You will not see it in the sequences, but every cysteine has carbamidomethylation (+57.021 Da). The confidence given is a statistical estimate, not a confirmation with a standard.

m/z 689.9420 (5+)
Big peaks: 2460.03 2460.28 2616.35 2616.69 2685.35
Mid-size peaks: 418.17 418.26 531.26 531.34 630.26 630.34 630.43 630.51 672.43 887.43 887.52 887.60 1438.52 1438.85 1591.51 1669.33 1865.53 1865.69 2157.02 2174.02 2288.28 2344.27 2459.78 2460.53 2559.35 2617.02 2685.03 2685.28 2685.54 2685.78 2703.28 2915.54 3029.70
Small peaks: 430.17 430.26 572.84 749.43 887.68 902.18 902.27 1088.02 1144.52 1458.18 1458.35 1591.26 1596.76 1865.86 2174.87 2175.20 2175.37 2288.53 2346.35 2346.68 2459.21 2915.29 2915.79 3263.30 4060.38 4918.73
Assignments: 2460.28 b24, 2616.35 b26, 2685.35 b27-H2O, 2157.02 b21-H2O, 630.34 y5, 887.52 y8, 2703.28 b27, 2559.35 b25, 2288.28 b22, 2915.54 b29, 418.17 y3, 531.26 y4, 1458.18 b29++, 902.18 b27+++, 1088.02 b21++, 1144.52 b22++, 749.43 b14++, 1596.76 b15
Match: NHLAISEHSAEHGNVYVDGSGIGDVGSIVLNER
Chance of being right: 0.90
Other candidates: none
Mods: none; Calculated monoisotopic mass: 3444.6658 Da; Matched intensity: 34%; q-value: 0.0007; Protein: Metallo-beta-lactamase superfamily protein (TS59_0332, A0AAE2EJF7); Location: 421-453; Residues the ladder does not order: N1-N14, Y16-G21, G23-D24, N31-R33

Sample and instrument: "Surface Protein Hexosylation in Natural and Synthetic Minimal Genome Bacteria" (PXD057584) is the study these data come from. Species listed for the study: Mycoplasmoides genitalium G37 and Mycoplasma mycoides subsp. capri str. GM12. The study tests whether the surface protein hexosylation system, which uses hexoses cleaved from exogenous oligosaccharides, is conserved in minimal-genome mycoplasmas, including the synthetic minimal bacterium JCVI-Syn3A. Membrane-enriched proteins were digested and analysed by LC-MS/MS to find hexosylated peptides and sites. Conditions of this sample: strain: JCVI-Syn3A; material: membrane-enriched cell fraction; genotype: synthetic minimal genome; medium: SP4 medium with 3 mg/mL maltose; time: stationary phase; extract: trypsin/Lys-C digest, C18 cleanup. The digesting enzyme was trypsin. The data come from LTQ Orbitrap Velos Pro. Fragment masses are of low resolution, good to about 0.5 m/z.